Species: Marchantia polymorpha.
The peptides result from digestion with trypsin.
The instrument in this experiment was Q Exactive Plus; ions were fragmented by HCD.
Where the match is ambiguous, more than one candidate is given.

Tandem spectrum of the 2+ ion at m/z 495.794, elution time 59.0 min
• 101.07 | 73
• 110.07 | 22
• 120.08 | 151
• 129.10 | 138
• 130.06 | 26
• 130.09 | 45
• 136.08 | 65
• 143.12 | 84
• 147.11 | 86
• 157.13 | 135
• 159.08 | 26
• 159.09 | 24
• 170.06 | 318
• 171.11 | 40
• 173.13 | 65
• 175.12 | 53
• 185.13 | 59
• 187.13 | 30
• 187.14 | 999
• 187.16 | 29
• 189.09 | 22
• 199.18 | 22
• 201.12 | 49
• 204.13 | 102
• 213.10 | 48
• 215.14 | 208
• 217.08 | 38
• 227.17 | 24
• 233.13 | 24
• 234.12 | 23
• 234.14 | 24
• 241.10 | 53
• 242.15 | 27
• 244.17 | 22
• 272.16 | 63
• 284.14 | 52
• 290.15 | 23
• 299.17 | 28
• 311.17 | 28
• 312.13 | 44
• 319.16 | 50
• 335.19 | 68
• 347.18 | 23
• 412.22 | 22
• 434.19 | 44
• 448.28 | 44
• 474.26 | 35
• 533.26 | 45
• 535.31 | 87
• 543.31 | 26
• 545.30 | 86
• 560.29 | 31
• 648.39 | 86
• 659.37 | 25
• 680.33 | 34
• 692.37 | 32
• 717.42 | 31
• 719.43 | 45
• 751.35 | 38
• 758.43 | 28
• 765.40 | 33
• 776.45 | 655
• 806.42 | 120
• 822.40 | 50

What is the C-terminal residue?
Lysine (K)

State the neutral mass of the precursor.
Multiplying (m/z − 1.00728) by 2 gives a neutral mass of 989.573 Da.

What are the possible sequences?
TLGALSLTSK, 99%

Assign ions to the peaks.
a2 187.14 | y8 776.45 | b2 215.14 | y1-H2O 129.10 | internal AL-CO 157.13 | y5 535.31 | y1 147.11 | y6 648.39 | internal LG-CO 143.12 | y3 335.19 | internal LS-CO 173.13 | b3 272.16 | internal AL 185.13 | internal LS 201.12 | y7 719.43 | y1-NH3 130.09 | y4 448.28 | internal LG 171.11 | internal LGA 242.15 | b6 543.31 | y2 234.14 | internal TS 189.09 | a3 244.17